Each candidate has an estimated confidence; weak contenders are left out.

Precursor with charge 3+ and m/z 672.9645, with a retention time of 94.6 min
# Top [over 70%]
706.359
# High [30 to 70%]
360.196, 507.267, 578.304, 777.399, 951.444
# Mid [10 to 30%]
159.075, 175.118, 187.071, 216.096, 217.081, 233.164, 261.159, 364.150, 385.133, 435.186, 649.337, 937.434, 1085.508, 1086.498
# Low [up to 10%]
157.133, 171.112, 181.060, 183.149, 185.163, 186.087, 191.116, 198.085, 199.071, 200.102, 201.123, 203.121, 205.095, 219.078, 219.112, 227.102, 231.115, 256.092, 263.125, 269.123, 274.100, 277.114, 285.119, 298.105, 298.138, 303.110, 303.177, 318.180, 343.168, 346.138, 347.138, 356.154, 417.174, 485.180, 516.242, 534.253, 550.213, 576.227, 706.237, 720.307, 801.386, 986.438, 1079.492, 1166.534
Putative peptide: GESEFAVMSQC[+71.0371]AGAAFGGAR
ID confidence: probable, 90%
Other possibilities: none
Chemical formula: C84H129N25O29S2
Calculated mass: 2015.8829 Da
Error: -5.6 ppm
Share of listed intensity explained: 75%
Residues whose order the peaks leave open: G1-E2, E4-F5, A6-V7, G18-A19
Peaks accounted for: {"159.075": "a2", "171.112": "AV internal", "175.118": "y1", "186.087": "GGA internal", "187.071": "b2", "191.116": "FA-CO internal", "198.085": "SQ-H2O internal", "199.071": "ES-H2O internal", "200.102": "AGA internal", "203.121": "VM-CO internal", "205.095": "FG internal", "216.096": "SQ internal", "217.081": "ES internal", "219.078": "MS internal", "219.112": "FA internal", "231.115": "VM internal", "256.092": "b3-H2O", "274.100": "b3", "303.110": "QC[+71.0371] internal", "303.177": "y3", "318.180": "FAV internal", "343.168": "y4-NH3", "346.138": "SEF-H2O internal", "347.138": "MSQ internal", "360.196": "y4", "364.150": "SEF internal", "385.133": "b4-H2O", "435.186": "SEFA internal", "507.267": "y5", "550.213": "b5", "578.304": "y6", "649.337": "y7", "706.359": "y8", "720.307": "b7", "777.399": "y9", "951.444": "y10", "1079.492": "y11", "1166.534": "y12"}

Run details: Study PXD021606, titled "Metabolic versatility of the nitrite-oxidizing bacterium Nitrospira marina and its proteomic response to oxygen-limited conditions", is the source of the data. The sample was obtained from Nitrospira marina Nb-295. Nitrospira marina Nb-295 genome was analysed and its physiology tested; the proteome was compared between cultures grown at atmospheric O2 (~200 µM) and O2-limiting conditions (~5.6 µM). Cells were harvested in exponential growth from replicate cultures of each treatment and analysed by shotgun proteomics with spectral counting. Sample conditions: strain: Nb-295; material: cells. The digesting enzyme was trypsin. The peptides were measured on Q Exactive.